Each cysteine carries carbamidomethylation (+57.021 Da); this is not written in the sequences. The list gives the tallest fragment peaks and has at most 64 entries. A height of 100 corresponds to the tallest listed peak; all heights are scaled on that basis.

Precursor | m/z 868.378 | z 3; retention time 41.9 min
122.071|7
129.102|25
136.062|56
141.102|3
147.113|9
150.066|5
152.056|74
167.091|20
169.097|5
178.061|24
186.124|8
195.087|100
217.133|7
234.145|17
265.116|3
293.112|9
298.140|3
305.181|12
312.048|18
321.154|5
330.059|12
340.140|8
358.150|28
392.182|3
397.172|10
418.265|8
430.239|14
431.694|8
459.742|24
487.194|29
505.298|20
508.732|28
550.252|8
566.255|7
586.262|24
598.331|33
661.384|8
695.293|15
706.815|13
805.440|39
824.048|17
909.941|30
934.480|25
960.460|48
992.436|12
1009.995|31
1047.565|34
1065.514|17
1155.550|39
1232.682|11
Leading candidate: KKEAEEEDEELS[+79.9663]NFAY[+79.9663]LLASK
Confidence: high
Other contenders: none
Chemical formula: C107H169N25O46P2
Share of listed intensity explained: 7%
Backbone bonds with an ion: 5 of 20
Source protein: NUT family member 1 (NUTM1, Q86Y26)
Residues: 1007-1027
Organism: Homo sapiens
Neutral mass: 2602.112 Da
Order not fixed by the main ion series: E3-L17
Peaks accounted for:
129.102,b2²⁺
147.113,y1
234.145,y2
305.181,y3
418.265,y4

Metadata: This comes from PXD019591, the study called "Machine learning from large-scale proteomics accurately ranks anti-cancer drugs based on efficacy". Source organism: Homo sapiens. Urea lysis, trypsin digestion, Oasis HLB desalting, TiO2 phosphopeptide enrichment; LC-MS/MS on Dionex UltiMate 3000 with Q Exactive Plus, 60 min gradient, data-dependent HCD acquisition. Conditions of this sample: material: cancer cell line. Proteins were digested with trypsin. Mass spectrometer used: Q Exactive Plus.